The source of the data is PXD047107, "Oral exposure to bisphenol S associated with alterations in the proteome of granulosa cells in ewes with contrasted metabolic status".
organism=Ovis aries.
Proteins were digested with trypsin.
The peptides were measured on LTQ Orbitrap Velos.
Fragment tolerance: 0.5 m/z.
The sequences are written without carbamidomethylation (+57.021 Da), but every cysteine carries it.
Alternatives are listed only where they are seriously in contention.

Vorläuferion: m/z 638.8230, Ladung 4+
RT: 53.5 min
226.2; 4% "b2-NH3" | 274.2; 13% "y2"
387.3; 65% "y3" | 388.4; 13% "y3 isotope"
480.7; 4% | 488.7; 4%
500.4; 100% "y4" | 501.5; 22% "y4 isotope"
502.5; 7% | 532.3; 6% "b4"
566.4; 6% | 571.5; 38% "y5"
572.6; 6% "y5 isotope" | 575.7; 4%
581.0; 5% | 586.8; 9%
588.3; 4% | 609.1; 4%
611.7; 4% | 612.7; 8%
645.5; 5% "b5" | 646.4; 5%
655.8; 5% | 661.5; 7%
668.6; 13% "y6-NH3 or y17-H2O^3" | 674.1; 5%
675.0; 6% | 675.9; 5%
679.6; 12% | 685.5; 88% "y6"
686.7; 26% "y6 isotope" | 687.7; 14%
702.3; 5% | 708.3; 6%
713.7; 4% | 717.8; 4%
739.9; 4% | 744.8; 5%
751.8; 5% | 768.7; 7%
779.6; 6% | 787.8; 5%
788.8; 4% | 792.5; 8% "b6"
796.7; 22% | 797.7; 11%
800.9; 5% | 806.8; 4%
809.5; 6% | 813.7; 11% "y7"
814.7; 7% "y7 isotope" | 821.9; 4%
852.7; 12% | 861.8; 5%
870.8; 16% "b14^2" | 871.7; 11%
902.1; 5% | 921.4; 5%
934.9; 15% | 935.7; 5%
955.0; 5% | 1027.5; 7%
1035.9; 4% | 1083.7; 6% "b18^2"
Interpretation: KNCELFEKHGEYGFQNALIVR, 0.99
Theoretical neutral mass: 2551.2642 Da
Precursor mass error: -0.5 ppm
Bonds covered: 9 of 20
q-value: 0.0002
Order not shown by the fragments: K1-E4, E7-F14, V20-R21